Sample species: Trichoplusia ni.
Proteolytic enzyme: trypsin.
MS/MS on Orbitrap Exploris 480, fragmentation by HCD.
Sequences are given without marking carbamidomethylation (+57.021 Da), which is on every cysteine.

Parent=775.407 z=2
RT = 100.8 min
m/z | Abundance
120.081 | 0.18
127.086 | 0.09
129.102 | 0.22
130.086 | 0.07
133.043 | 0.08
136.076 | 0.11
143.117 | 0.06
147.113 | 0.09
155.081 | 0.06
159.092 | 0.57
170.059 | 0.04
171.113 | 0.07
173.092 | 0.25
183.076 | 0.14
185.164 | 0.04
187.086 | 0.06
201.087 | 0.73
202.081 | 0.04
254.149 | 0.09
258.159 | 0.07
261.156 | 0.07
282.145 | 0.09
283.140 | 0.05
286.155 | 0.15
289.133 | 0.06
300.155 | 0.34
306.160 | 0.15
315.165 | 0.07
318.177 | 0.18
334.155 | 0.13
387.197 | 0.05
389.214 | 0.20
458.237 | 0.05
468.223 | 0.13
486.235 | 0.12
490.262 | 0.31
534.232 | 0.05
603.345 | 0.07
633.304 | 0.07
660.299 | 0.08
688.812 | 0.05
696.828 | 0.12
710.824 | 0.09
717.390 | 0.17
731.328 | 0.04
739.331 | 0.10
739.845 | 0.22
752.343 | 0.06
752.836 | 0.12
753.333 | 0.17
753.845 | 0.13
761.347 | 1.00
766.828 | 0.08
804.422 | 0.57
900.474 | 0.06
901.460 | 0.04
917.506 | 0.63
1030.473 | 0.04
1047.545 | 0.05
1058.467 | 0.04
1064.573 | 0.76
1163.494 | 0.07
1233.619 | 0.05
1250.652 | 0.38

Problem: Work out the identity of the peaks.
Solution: y1 (147.113), y2 (261.156), y3 (318.177), y4 (389.214), y5 (490.262), y6 (603.345), y7 (717.390), y8 (804.422), y9 (917.506), y10 (1064.573), y11 (1250.652), b2 (201.087), b3 (300.155), b4 (486.235), b5 (633.304), y1-H2O (129.102), y1-NH3 (130.086), y9-NH3 (900.474), y10-NH3 (1047.545), y11-NH3 (1233.619), b2-H2O (183.076), b3-H2O (282.145), b4-H2O (468.223), a2 (173.092), a4 (458.237), internal AV-CO (143.117), internal AV (171.113), internal SN (202.081), internal VW-CO (258.159), internal VW (286.155), internal WF-CO (306.160), internal LSN (315.165), internal WF (334.155), imm F (120.081), imm W (159.092)

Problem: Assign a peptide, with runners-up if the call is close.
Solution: EAVWFLSNITAGNK, 99%

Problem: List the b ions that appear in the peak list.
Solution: b2, b3, b4 and b5.

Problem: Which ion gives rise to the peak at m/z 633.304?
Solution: m/z 633.304 is assigned as b5, that is, the first 5 residues (EAVWF), charge 1+.

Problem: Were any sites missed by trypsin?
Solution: No, none.